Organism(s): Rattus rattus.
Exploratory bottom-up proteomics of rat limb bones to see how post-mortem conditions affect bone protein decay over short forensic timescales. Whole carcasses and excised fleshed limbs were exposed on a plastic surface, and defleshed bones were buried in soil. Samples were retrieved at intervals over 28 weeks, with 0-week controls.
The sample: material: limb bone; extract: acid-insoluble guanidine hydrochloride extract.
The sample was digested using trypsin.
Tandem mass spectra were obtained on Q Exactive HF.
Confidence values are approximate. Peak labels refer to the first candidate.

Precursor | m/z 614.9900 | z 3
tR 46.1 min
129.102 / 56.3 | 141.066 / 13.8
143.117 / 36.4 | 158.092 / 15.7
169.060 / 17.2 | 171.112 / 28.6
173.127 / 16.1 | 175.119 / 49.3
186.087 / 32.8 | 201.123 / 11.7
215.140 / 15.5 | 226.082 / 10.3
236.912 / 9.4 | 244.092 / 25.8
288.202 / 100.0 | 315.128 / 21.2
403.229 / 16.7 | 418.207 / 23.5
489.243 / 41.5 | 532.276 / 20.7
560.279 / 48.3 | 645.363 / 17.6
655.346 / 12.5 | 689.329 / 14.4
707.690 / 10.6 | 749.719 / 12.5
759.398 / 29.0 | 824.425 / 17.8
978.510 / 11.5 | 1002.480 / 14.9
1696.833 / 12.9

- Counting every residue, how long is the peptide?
  The peptide is 16 residues long.

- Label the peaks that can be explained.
  288.202 y2, 175.119 y1, 186.087 b2, 759.398 y6, 244.092 internal NE, 315.128 b3, 532.276 y4, 645.363 y5, 169.060 b2-NH3, 403.229 y3, 158.092 a2, 215.140 internal TI, 1002.480 y8, 226.082 internal NE-H2O

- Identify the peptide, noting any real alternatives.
  ANELKATIDQNLEDLR [near certain, 99%]

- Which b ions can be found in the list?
  b2 and b3.

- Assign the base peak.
  m/z: 288.202 | Ion: y2 | Description: the last 2 residues (LR), charge 1+

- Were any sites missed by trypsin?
  1 (after K5).

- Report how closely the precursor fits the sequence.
  The theoretical value, m/z 614.9900, yields a relative error of -0.1 ppm.